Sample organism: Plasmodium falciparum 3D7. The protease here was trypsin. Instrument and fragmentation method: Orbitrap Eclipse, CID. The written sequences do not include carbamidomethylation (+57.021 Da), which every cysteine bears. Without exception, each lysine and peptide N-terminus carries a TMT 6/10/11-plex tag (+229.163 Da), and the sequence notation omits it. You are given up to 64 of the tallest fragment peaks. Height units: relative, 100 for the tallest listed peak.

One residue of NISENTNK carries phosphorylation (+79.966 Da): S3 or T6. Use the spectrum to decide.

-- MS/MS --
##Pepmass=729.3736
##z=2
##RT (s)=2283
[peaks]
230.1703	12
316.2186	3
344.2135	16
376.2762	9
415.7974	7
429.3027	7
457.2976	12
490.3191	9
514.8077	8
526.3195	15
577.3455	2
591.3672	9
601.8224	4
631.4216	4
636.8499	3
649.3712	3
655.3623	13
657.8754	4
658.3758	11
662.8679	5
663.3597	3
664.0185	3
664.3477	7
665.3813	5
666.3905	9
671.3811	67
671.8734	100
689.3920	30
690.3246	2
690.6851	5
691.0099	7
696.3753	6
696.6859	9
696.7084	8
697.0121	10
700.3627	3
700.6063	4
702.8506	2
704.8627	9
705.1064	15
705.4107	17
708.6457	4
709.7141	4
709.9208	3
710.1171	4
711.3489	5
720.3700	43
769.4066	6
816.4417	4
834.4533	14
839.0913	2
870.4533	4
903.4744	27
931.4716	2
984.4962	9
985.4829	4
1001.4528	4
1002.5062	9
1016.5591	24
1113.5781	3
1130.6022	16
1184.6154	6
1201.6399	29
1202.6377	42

Evidence: y3 at 591.3672, y4 at 705.4107 and y5 at 834.4533. Fits S3. Does not fit T6. The peptide is NIS[Phospho]ENTNK, with the modification on S3.

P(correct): 99%
Explained peaks: 230.1703 = intact tag, 316.2186 = a1, 344.2135 = b1, 376.2762 = y1, 429.3027 = a2, 457.2976 = b2, 490.3191 = y2, 526.3195 = b3-H3PO4, 591.3672 = y3, 655.3623 = b4-H3PO4, 705.4107 = y4, 720.3700 = p-H2O(2+), 769.4066 = b5-H3PO4, 816.4417 = y5-H2O, 834.4533 = y5, 870.4533 = b6-H3PO4, 903.4744 = y6-H3PO4, 984.4962 = b7-H3PO4, 1001.4528 = y6, 1016.5591 = y7-H3PO4